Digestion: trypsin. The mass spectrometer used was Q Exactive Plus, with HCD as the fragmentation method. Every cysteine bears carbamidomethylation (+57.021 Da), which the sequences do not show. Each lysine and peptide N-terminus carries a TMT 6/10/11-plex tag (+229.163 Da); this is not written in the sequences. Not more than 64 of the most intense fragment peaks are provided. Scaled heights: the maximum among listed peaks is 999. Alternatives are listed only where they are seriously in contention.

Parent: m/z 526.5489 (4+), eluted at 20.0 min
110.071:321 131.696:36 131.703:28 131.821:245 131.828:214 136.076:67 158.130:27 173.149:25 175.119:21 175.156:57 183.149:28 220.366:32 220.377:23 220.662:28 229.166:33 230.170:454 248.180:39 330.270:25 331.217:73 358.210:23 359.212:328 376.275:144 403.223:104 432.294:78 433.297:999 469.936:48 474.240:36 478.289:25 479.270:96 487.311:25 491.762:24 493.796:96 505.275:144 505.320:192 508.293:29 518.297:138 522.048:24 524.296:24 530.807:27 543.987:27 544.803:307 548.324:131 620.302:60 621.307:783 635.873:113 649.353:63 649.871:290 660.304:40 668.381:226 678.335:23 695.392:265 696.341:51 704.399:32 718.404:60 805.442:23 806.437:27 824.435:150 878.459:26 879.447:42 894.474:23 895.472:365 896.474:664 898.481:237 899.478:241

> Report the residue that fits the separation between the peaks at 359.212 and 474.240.
Delta = 115.028; match: aspartate (D) (residue mass 115.027).

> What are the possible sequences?
* EDGEAKPLHYEK (99%)

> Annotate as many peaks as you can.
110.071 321 immonium H
131.696 36 unassigned
131.703 28 unassigned
131.821 245 unassigned
131.828 214 unassigned
136.076 67 immonium Y
158.130 27 unassigned
173.149 25 unassigned
175.119 21 unassigned
175.156 57 unassigned
183.149 28 unassigned
220.366 32 unassigned
220.377 23 unassigned
220.662 28 unassigned
229.166 33 unassigned
230.170 454 tag ion
248.180 39 unassigned
330.270 25 unassigned
331.217 73 a1+
358.210 23 unassigned
359.212 328 b1+
376.275 144 y1+
403.223 104 y4++
432.294 78 unassigned
433.297 999 unassigned
469.936 48 unassigned
474.240 36 b2+
478.289 25 unassigned
479.270 96 b9+++
487.311 25 y2-H2O+
491.762 24 unassigned
493.796 96 unassigned
505.275 144 unassigned
505.320 192 y2+
508.293 29 y6++
518.297 138 unassigned
522.048 24 prec-H2O++++
524.296 24 unassigned
530.807 27 unassigned
543.987 27 y10+++
544.803 307 b6++
548.324 131 unassigned
620.302 60 unassigned
621.307 783 unassigned
635.873 113 unassigned
649.353 63 unassigned
649.871 290 b8++
660.304 40 b4+
668.381 226 y3+
678.335 23 unassigned
695.392 265 unassigned
696.341 51 unassigned
704.399 32 unassigned
718.404 60 b9++
805.442 23 y4+
806.437 27 unassigned
824.435 150 unassigned
878.459 26 unassigned
879.447 42 unassigned
894.474 23 unassigned
895.472 365 unassigned
896.474 664 unassigned
898.481 237 unassigned
899.478 241 unassigned

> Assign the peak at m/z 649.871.
Peak m/z 649.871 -> b8++: the first 8 residues (EDGEAKPL), charge 2+.

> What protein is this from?
Transketolase (E8L03_20690, A0ABX6NNI3), residues 300 to 311 (other genes whose proteins hold it: 1).